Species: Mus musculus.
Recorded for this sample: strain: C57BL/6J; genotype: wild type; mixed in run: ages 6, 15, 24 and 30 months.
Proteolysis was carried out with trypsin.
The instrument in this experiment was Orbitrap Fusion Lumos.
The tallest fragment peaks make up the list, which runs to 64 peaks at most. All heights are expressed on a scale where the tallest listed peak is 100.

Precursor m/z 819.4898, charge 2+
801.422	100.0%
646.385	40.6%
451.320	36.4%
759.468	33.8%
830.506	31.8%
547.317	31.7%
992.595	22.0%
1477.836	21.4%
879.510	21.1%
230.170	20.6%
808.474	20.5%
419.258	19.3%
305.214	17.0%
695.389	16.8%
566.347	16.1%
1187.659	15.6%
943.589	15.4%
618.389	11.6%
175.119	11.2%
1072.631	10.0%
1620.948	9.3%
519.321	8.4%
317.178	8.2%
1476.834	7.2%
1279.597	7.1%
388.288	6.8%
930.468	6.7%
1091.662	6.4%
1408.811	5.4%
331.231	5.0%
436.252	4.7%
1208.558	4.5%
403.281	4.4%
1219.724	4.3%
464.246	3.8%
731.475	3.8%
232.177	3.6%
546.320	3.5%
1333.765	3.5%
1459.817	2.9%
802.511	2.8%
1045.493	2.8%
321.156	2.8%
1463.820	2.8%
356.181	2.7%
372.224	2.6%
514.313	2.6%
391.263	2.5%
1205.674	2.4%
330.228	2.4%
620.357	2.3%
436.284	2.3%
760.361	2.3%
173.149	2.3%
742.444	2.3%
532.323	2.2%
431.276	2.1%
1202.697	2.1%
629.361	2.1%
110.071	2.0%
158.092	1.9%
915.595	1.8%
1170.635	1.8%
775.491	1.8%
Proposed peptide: (+304.21)-NQVLALEDK(+304.21) (secure)
Calculated monoisotopic mass: 1636.9645 Da; Mass error: +0.3 ppm; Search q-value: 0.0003; Protein match: KN motif and ankyrin repeat domain-containing protein 4 (Kank4, Q6P9J5); Protein positions: 350-358; Protein's organism: Mus musculus; Precursor neutral mass: 1636.965 Da
Fragment ions: y1 at 451.320 | y2 at 566.347 | y3 at 695.389 | y4 at 808.474 | y5 at 879.510 | y6 at 992.595 | y7 at 1091.662 | y8 at 1219.724 | b1 at 419.258 | b2 at 547.317 | b3 at 646.385 | b4 at 759.468 | b5 at 830.506 | b6 at 943.589 | b7 at 1072.631 | b8 at 1187.659 | y8-17 at 1202.697 | b3-17 at 629.361 | b4-17 at 742.444 | b8-17 at 1170.635 | a1 at 391.263 | a2 at 519.321 | a3 at 618.389 | a4 at 731.475 | a5 at 802.511 | a6 at 915.595 | tag ion at 305.214